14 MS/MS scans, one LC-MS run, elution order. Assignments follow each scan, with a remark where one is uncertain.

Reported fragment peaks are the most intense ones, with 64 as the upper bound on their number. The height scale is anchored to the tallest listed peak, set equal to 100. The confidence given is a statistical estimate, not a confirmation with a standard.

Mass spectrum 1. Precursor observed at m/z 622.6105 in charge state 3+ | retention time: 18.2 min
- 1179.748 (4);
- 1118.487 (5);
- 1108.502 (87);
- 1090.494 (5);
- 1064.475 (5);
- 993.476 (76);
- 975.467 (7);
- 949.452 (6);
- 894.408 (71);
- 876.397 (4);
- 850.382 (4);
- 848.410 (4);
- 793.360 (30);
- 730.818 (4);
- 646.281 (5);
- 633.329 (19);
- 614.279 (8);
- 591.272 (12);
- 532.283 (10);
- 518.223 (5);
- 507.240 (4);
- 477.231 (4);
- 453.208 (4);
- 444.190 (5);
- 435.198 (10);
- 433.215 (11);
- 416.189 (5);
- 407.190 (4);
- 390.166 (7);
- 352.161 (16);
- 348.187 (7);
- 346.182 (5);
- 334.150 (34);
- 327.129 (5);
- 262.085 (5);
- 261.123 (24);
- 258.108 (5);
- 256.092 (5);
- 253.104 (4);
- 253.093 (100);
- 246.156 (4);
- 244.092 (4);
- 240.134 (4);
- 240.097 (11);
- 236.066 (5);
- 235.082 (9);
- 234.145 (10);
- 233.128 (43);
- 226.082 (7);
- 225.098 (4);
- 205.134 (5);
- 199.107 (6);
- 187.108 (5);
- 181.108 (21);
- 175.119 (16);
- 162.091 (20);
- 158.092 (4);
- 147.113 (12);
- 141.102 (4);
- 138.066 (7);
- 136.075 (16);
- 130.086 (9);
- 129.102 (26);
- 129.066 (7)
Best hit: [Delta:H(2)C(2)]-YAEQQNEEEKNENSK - more likely than not, 75% / anything else - less likely, 25%
Peaks accounted for: y1-H2O = 129.102, y1-NH3 = 130.086, imm. Y = 136.075, y1 = 147.113, a1 = 162.091, a2 = 233.128, y2 = 234.145, b2 = 261.123, y3 = 348.187, b3 = 390.166, y4 = 477.231, b4 = 518.223, y5 = 591.272, b5 = 646.281, y7 = 848.410

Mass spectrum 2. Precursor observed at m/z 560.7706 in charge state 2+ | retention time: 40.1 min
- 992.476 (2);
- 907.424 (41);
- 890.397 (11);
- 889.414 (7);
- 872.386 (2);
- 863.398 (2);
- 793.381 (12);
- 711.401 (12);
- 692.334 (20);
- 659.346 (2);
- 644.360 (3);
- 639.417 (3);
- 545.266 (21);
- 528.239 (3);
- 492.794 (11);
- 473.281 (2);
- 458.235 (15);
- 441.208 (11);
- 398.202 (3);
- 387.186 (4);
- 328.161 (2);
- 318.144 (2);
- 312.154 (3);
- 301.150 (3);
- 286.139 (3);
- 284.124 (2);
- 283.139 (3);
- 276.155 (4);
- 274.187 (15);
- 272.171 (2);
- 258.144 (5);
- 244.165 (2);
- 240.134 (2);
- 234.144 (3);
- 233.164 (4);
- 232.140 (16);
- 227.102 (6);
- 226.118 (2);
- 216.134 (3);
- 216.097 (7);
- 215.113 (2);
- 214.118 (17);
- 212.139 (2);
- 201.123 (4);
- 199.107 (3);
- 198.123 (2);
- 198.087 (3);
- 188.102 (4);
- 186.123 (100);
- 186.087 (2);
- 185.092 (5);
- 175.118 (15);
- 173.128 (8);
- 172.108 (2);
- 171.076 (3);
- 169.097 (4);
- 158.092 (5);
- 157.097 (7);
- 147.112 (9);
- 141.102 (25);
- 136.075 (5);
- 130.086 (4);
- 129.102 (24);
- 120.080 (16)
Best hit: [Carbamidomethyl]-GVNTFSPEGR - more likely than not, 70% / anything else - less likely, 30%
Peaks accounted for: imm. F = 120.080, internal-SP-CO = 157.097, y1-NH3 = 158.092, y1 = 175.118, internal-SP = 185.092, a2 = 186.123, internal-NT-CO = 188.102, internal-NT-H2O = 198.087, internal-PE-CO = 199.107, b2 = 214.118, y2-NH3 = 215.113, internal-NT = 216.097, internal-PE = 227.102, y2 = 232.140, internal-PEG = 284.124, b3 = 328.161, y4-NH3 = 441.208, y4 = 458.235, y5-NH3 = 528.239, y5 = 545.266, y6 = 692.334, y7 = 793.381, y8-NH3 = 890.397, y8 = 907.424

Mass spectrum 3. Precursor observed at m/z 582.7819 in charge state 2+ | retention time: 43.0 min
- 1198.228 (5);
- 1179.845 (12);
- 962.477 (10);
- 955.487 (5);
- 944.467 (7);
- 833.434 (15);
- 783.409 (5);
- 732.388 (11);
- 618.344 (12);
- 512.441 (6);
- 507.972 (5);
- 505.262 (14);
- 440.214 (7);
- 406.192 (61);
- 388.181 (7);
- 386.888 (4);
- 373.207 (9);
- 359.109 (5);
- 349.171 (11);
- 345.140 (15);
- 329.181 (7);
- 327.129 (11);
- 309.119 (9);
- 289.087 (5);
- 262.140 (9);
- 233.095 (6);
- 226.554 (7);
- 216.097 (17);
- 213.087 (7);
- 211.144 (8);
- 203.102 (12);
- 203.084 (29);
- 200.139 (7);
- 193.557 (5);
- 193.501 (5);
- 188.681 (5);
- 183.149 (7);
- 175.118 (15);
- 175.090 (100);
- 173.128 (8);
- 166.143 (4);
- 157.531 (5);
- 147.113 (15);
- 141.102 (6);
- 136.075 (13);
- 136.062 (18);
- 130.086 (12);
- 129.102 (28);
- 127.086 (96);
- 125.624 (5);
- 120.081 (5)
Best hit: AMETNLVGSDK - almost certain, 99%
Peaks accounted for: y1-H2O = 129.102, y1-NH3 = 130.086, y1 = 147.113, a2 = 175.090, b2 = 203.084, internal-TN = 216.097, y2 = 262.140, internal-ETN-H2O = 327.129, internal-TNL = 329.181, internal-ETN = 345.140, y3 = 349.171, y4-H2O = 388.181, y4 = 406.192, y5 = 505.262, y6 = 618.344, y7 = 732.388, y8 = 833.434, y9-H2O = 944.467, y9 = 962.477

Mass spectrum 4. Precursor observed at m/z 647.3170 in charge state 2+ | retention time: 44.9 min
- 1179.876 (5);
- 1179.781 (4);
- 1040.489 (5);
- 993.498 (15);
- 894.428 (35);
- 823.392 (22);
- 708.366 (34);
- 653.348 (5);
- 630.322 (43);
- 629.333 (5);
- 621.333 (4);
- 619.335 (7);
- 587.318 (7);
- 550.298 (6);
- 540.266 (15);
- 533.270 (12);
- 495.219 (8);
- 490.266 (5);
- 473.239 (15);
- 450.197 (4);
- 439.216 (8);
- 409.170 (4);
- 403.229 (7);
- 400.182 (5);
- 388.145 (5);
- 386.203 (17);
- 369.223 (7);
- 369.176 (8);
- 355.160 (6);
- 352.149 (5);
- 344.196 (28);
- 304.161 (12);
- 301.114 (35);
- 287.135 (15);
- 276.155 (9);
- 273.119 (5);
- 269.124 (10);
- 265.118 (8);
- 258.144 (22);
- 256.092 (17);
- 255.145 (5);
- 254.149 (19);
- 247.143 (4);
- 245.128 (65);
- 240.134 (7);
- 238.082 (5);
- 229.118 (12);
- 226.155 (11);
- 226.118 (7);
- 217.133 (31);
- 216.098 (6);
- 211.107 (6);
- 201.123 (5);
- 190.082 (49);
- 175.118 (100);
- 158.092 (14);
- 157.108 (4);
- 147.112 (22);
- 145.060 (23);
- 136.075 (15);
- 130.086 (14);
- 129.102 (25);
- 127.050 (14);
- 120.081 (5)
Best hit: [Delta:H(2)C(2)]-LNDGSQITYEK - highly likely, 85% / anything else - less likely, 15%
Peaks accounted for: y1-H2O = 129.102, y1-NH3 = 130.086, imm. Y = 136.075, y1 = 147.112, a2 = 226.155, b2 = 254.149, y2-H2O = 258.144, y2 = 276.155, b3-NH3 = 352.149, b3 = 369.176, b4-NH3 = 409.170, y3 = 439.216, b5-H2O = 495.219, y4 = 540.266, y5 = 653.348, y9 = 1040.489

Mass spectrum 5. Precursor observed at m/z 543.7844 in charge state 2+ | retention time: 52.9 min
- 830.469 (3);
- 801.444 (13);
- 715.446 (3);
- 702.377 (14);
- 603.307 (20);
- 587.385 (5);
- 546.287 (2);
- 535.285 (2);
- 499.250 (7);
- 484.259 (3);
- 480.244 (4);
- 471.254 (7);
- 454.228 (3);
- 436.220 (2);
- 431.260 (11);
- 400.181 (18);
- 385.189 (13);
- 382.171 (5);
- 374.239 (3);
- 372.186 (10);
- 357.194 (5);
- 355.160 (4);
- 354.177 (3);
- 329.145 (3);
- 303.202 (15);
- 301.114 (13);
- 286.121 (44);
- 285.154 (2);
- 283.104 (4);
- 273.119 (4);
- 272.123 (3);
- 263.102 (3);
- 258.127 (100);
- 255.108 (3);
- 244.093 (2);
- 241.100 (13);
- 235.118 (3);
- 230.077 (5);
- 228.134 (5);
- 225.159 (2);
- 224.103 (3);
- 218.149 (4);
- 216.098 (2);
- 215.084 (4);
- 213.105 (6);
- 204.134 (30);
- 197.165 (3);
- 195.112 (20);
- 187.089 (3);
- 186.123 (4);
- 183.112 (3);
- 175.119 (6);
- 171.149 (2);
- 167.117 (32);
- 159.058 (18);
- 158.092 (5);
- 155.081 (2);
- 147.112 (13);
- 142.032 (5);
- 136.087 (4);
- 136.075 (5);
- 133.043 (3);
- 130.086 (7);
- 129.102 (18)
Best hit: [Delta:H(2)C(2)]-C[Carbamidomethyl]VVVGDGAVGK - highly likely, 85% / anything else - less likely, 15%
Peaks accounted for: y1-H2O = 129.102, y1-NH3 = 130.086, imm. C(cam) = 133.043, y1 = 147.112, a1 = 159.058, y2-H2O = 186.123, y2 = 204.134, internal-GAV = 228.134, internal-GDG = 230.077, internal-DGA = 244.093, a2 = 258.127, internal-VGD = 272.123, internal-GAVG = 285.154, b2 = 286.121, internal-GDGA = 301.114, y3 = 303.202, internal-VGDG = 329.145, a3 = 357.194, y4 = 374.239, b3 = 385.189, y5 = 431.260, b4 = 484.259, y6 = 546.287, y7 = 603.307, y8 = 702.377, y9 = 801.444

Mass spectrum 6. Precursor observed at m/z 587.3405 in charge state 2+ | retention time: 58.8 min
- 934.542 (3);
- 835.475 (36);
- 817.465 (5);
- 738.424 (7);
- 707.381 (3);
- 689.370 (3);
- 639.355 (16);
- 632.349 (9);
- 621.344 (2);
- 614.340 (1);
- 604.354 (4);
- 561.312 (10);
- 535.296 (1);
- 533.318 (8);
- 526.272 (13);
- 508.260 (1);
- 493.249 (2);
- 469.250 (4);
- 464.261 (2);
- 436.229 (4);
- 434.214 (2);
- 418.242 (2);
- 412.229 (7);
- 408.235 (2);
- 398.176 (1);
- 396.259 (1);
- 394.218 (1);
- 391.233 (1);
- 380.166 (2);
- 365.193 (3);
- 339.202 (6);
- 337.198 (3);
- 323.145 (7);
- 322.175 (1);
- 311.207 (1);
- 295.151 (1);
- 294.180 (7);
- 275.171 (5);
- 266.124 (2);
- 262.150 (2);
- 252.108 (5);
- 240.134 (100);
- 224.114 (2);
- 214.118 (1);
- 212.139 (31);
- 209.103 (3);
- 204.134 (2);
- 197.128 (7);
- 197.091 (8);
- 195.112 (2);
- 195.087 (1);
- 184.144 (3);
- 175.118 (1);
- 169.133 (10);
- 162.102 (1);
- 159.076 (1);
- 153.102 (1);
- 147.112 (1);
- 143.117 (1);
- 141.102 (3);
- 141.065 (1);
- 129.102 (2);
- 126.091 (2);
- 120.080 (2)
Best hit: [Delta:H(2)C(2)]-VNVPVIGGHAGK - highly likely, 85% / anything else - less likely, 15%
Peaks accounted for: b1 = 126.091, y1-H2O = 129.102, y1 = 147.112, internal-VP-CO = 169.133, internal-GH = 195.087, internal-VP = 197.128, y2 = 204.134, internal-HA = 209.103, a2 = 212.139, internal-NV = 214.118, b2 = 240.134, internal-GGH = 252.108, internal-GHA = 266.124, y3 = 275.171, a3 = 311.207, b3-NH3 = 322.175, internal-GGHA = 323.145, b3 = 339.202, internal-IGGH = 365.193, y4-H2O = 394.218, y4 = 412.229, y9++ = 418.242, y5 = 469.250, y6 = 526.272, internal-PVIGGH = 561.312, y7 = 639.355, y8 = 738.424, y9 = 835.475, y10 = 934.542

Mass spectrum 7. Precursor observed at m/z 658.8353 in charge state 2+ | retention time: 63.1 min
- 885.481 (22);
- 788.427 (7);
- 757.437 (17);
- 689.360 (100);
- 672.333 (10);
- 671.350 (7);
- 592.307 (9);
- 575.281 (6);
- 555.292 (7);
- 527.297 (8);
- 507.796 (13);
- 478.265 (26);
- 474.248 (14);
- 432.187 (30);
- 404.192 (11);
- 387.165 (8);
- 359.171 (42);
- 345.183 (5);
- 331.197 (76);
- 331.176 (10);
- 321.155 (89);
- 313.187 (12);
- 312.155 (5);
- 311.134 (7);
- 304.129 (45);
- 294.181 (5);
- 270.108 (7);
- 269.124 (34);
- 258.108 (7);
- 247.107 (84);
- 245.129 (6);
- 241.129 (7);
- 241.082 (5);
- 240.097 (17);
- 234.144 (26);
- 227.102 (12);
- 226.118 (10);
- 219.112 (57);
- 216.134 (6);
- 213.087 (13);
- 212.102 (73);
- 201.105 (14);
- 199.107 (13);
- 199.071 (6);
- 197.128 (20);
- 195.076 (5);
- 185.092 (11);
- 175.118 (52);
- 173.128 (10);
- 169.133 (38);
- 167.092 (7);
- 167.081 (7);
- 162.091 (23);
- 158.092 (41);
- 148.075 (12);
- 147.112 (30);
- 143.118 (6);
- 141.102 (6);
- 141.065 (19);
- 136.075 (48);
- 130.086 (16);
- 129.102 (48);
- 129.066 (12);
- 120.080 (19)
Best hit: [Delta:H(2)C(2)]-YGGQPVPNFPSK - highly likely, 90%
Peaks accounted for: imm. F = 120.080, y1-H2O = 129.102, y1-NH3 = 130.086, imm. Y = 136.075, y1 = 147.112, a1 = 162.091, internal-PS-H2O = 167.081, internal-PV-CO = 169.133, internal-PS = 185.092, internal-PV = 197.128, internal-PN = 212.102, y2-H2O = 216.134, a2 = 219.112, internal-QP = 226.118, y2 = 234.144, internal-FP = 245.129, b2 = 247.107, internal-PVP = 294.181, b3 = 304.129, y3-H2O = 313.187, y3 = 331.197, y6++ = 345.183, internal-PNF = 359.171, a4 = 404.192, b4 = 432.187, y4 = 478.265, y11-H2O++ = 555.292, y5-NH3 = 575.281, y5 = 592.307, y6-H2O = 671.350, y6-NH3 = 672.333, y6 = 689.360, y7 = 788.427, y8 = 885.481

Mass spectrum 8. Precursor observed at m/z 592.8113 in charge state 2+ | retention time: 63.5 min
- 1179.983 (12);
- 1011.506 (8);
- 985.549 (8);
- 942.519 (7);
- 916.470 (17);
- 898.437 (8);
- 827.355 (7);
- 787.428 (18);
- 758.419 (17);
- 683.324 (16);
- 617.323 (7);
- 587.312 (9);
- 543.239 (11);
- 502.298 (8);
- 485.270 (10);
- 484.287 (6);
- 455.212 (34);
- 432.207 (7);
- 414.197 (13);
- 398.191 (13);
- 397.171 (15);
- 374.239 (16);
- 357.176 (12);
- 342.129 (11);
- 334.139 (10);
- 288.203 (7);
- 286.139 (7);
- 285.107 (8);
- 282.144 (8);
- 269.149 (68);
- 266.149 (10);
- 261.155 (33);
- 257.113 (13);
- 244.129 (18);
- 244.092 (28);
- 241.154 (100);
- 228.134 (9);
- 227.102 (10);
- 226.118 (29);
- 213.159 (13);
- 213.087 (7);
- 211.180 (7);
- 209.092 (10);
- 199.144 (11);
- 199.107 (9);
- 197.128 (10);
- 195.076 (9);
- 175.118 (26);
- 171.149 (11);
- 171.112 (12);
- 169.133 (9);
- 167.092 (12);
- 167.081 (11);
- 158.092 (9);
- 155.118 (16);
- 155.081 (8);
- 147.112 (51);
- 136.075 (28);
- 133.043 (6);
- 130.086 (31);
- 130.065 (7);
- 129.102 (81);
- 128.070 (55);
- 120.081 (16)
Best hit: [Delta:H(2)C(2)]-IEEGLDQINK - highly likely, 90%
Peaks accounted for: y1-H2O = 129.102, y1-NH3 = 130.086, y1 = 147.112, a2 = 241.154, y2-NH3 = 244.129, y2 = 261.155, b2 = 269.149, internal-GLD = 286.139, internal-LDQ = 357.176, y3 = 374.239, b3 = 398.191, internal-GLDQ = 414.197, b4 = 455.212, y4-H2O = 484.287, y4-NH3 = 485.270, y4 = 502.298, y5 = 617.323, b6 = 683.324, y7 = 787.428, y8 = 916.470

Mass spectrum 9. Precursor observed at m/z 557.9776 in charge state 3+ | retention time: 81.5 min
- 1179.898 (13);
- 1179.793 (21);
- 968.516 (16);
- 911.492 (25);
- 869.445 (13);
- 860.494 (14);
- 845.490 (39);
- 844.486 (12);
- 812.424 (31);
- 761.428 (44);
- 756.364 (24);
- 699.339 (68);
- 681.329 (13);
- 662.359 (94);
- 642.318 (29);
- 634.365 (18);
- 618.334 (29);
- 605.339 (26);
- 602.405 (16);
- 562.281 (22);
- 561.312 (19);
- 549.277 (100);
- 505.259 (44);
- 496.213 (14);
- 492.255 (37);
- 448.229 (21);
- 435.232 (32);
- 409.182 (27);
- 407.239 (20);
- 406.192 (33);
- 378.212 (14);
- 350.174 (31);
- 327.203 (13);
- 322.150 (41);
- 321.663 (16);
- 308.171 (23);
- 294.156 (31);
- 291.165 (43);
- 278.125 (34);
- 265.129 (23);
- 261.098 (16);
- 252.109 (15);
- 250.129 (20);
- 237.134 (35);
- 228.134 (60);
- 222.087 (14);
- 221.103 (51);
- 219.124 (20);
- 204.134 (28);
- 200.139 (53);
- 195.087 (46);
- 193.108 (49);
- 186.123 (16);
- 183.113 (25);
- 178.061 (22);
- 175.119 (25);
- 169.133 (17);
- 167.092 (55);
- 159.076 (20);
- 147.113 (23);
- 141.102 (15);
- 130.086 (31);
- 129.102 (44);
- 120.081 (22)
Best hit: ISVKFDAVIGYK[Carbamidomethyl]M[Oxidation]K - about even, 40% / anything else - about even, 60%
Peaks accounted for: imm. F = 120.081, y1-H2O = 129.102, y1-NH3 = 130.086, y1 = 147.113, b2-H2O = 183.113, y4++ = 321.663, y5++ = 350.174, internal-YK[Carbamidomethyl]M[Oxidation] = 496.213, y9++ = 549.277, y4 = 642.318, y5 = 699.339, y6 = 812.424, y7 = 911.492

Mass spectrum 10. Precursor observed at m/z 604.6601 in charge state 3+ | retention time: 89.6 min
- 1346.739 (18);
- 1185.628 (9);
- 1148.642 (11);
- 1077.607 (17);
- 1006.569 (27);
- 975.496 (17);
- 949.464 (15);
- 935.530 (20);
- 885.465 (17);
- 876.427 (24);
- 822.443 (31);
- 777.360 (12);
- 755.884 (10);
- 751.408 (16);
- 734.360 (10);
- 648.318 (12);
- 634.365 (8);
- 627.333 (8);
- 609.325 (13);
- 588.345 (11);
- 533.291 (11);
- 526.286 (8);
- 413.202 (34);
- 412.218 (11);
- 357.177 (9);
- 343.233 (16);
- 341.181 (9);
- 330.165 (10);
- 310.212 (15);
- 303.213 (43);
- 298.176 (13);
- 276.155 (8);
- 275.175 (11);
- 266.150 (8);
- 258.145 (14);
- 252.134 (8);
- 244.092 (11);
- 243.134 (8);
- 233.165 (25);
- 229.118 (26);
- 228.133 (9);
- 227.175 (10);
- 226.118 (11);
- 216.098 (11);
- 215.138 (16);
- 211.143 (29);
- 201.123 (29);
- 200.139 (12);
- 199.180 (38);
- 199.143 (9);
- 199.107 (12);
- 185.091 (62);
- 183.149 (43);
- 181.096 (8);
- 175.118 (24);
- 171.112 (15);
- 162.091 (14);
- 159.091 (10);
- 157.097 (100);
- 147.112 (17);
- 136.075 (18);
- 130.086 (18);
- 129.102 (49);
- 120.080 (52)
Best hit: [Delta:H(2)C(2)]-SAIDLTPIVVEDKEEK - highly likely, 85% / anything else - less likely, 15%
Peaks accounted for: y1-H2O = 129.102, y1-NH3 = 130.086, y1 = 147.112, a2 = 157.097, b2 = 185.091, y2-H2O = 258.145, y2 = 276.155, b3 = 298.176, internal-PIV = 310.212, internal-DLT = 330.165, b4 = 413.202, b5 = 526.286, y4 = 533.291, b6-H2O = 609.325, b6 = 627.333, y5 = 648.318, y6 = 777.360, y7 = 876.427, y8 = 975.496, y10 = 1185.628

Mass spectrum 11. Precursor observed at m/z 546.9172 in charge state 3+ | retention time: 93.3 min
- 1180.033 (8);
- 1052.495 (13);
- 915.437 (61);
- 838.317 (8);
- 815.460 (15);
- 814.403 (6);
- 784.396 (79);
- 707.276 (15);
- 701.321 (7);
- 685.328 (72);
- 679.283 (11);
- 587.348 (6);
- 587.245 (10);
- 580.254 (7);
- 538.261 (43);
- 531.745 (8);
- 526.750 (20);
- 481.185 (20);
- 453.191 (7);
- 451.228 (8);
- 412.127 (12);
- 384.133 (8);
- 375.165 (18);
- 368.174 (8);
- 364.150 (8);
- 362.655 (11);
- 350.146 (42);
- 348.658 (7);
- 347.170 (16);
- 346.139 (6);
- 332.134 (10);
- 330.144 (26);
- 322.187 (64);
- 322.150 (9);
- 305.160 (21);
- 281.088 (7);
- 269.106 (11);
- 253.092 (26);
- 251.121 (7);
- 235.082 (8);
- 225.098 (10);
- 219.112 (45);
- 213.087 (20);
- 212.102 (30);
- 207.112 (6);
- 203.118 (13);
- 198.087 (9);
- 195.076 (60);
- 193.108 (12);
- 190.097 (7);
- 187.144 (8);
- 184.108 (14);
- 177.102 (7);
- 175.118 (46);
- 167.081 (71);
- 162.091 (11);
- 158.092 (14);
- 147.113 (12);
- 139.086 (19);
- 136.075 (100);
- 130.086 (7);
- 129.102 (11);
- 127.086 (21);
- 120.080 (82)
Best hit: [Delta:H(2)C(2)]-QGYPDHMVFSEFR - highly likely, 85% / anything else - less likely, 15%
Peaks accounted for: imm. F = 120.080, a1 = 127.086, imm. Y = 136.075, y1-NH3 = 158.092, y1 = 175.118, a2 = 184.108, b2-NH3 = 195.076, b2 = 212.102, internal-PD = 213.087, internal-DH-CO = 225.098, internal-DH = 253.092, internal-HM = 269.106, y2-NH3 = 305.160, y2 = 322.187, internal-FSE-H2O = 346.139, a3 = 347.170, internal-PDH = 350.146, b6++ = 362.655, internal-FSE = 364.150, internal-HMV = 368.174, b3 = 375.165, internal-DHM = 384.133, y3 = 451.228, internal-PDHM = 481.185, y8++ = 526.750, y4 = 538.261, internal-PDHMV = 580.254, b5 = 587.245, y5 = 685.328, b6-NH3 = 707.276, y6 = 784.396, b7-NH3 = 838.317, y7 = 915.437, y8 = 1052.495

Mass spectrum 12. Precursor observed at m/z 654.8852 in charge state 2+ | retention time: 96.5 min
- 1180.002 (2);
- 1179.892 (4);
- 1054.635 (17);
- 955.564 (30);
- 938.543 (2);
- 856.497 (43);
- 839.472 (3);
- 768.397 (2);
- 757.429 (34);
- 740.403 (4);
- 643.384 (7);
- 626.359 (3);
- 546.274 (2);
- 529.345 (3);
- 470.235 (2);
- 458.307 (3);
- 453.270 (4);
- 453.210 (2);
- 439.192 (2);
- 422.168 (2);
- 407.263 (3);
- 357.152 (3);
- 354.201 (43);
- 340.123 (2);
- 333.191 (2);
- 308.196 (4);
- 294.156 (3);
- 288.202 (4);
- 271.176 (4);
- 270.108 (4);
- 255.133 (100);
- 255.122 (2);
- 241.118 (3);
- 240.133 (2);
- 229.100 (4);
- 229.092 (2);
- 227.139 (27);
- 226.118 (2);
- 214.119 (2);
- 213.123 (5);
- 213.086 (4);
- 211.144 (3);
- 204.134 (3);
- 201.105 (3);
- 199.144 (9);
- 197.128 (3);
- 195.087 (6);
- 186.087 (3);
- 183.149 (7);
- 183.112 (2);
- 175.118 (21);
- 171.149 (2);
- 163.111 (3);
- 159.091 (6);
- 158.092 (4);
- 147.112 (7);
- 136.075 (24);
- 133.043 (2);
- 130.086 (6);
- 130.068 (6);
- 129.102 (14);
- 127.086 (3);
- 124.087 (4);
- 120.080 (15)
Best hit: [Delta:H(2)C(2)]-IDVVVNNAGILR - highly likely, 90%
Peaks accounted for: y1-NH3 = 158.092, internal-VV-CO = 171.149, y1 = 175.118, internal-NA = 186.087, internal-VV = 199.144, internal-VN = 214.119, a2 = 227.139, internal-NN = 229.092, b2 = 255.133, y2-NH3 = 271.176, y2 = 288.202, b3 = 354.201, internal-NNAG = 357.152, b4 = 453.270, y4 = 458.307, y5 = 529.345, y6-NH3 = 626.359, y6 = 643.384, y7-NH3 = 740.403, y7 = 757.429, y8-NH3 = 839.472, y8 = 856.497, y9-NH3 = 938.543, y9 = 955.564, y10 = 1054.635

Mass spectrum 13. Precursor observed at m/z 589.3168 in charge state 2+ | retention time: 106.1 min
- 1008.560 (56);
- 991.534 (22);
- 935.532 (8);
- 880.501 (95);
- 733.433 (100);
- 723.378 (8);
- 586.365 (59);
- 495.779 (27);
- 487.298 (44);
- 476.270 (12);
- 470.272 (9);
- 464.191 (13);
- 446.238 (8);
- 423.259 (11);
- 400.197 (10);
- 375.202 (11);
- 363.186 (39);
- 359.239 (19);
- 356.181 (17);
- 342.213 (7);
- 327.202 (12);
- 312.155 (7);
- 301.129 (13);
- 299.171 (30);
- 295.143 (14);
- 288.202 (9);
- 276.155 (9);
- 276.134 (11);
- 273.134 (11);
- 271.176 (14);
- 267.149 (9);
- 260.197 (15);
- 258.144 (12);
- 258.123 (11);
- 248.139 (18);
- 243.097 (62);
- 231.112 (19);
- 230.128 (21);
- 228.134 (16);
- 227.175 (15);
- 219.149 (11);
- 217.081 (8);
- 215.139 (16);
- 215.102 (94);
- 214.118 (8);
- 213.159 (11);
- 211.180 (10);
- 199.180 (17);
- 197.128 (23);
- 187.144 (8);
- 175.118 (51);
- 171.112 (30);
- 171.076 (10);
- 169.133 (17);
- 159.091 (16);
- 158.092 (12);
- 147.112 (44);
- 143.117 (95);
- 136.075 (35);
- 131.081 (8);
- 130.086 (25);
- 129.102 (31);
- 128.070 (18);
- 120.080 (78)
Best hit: [Delta:H(2)C(2)]-SELVNWYLK - more likely than not, 75% / anything else - less likely, 25%
Peaks accounted for: y1-H2O = 129.102, y1-NH3 = 130.086, imm. Y = 136.075, y1 = 147.112, imm. W = 159.091, a2 = 215.102, b2 = 243.097, y2 = 260.197, internal-LVN = 327.202, b3 = 356.181, internal-VNW = 400.197, y3 = 423.259, internal-NWY = 464.191, y5 = 723.378, y7 = 935.532

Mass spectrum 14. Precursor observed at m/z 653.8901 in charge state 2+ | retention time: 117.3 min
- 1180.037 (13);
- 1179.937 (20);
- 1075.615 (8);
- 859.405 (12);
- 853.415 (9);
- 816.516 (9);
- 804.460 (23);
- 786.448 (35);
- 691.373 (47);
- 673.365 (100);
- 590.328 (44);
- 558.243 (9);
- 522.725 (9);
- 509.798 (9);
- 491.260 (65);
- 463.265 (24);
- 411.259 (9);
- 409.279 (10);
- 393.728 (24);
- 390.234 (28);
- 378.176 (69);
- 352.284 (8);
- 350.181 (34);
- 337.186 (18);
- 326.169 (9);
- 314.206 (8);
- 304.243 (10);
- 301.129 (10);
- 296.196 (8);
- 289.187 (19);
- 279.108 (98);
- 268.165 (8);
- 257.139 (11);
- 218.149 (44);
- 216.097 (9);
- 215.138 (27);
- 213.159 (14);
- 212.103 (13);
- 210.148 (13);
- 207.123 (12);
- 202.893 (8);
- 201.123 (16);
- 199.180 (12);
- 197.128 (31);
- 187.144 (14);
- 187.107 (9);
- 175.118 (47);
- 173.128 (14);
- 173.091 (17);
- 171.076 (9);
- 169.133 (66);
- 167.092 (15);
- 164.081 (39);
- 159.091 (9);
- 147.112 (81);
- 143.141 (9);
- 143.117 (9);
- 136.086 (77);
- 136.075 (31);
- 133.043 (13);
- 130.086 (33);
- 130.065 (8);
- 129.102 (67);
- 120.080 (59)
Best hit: [Delta:H(2)C(2)]-HDVIVTIITAAK - highly likely, 90%
Peaks accounted for: y1-H2O = 129.102, y1-NH3 = 130.086, a1 = 136.086, y1 = 147.112, b1 = 164.081, internal-TA = 173.091, internal-TI-CO = 187.144, internal-TI-H2O = 197.128, y2-NH3 = 201.123, internal-VI = 213.159, internal-TI = 215.138, y2 = 218.149, b2 = 279.108, y3 = 289.187, internal-IVT-H2O = 296.196, internal-IVT = 314.206, b6-H2O++ = 337.186, a3 = 350.181, b3 = 378.176, y4 = 390.234, b7-H2O++ = 393.728, a4 = 463.265, b4 = 491.260, b9++ = 509.798, b5 = 590.328, b6-H2O = 673.365, b6 = 691.373, b7-H2O = 786.448, b7 = 804.460, y8 = 816.516

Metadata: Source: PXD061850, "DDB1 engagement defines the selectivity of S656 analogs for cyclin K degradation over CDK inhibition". Sample source (organism): Homo sapiens. The sample: strain: OCI-AML5; material: cells. The protein sample was treated with trypsin for digestion. Note that the data were acquired on Q Exactive HF with HCD fragmentation.